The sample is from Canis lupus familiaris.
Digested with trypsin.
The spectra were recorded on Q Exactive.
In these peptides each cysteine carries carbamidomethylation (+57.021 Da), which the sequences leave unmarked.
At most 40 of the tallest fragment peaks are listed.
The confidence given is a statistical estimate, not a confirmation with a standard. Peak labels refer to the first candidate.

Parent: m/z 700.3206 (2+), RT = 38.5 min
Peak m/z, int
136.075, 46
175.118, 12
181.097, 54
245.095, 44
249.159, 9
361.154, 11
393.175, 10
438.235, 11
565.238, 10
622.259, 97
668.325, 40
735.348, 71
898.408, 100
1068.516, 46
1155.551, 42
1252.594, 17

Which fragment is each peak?
y1 +R 175.118; y4 +TCE 565.238; y5 +G 622.259; y6 +L 735.348; y7 +Y 898.408; y9 +GL 1068.516; y10 +S 1155.551; y11 +P 1252.594; b2 +M(ox)P 245.095; b2-64 181.097; b5-64 438.235; parent-64(2+) 668.325; Y immonium 136.075

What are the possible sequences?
{"M(ox)PSGLYLGTCER": "almost certain, 99%"}

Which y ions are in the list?
y1, y4, y5, y6, y7, y9, y10 and y11.

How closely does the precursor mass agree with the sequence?
The calculated m/z comes out at 700.3209, for an error of -0.4 ppm.

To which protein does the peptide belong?
Basement membrane-specific heparan sulfate proteoglycan core protein (HSPG2, A0A8C0RAX9), residues 1086 to 1097; it is shared, with other genes numbering 1.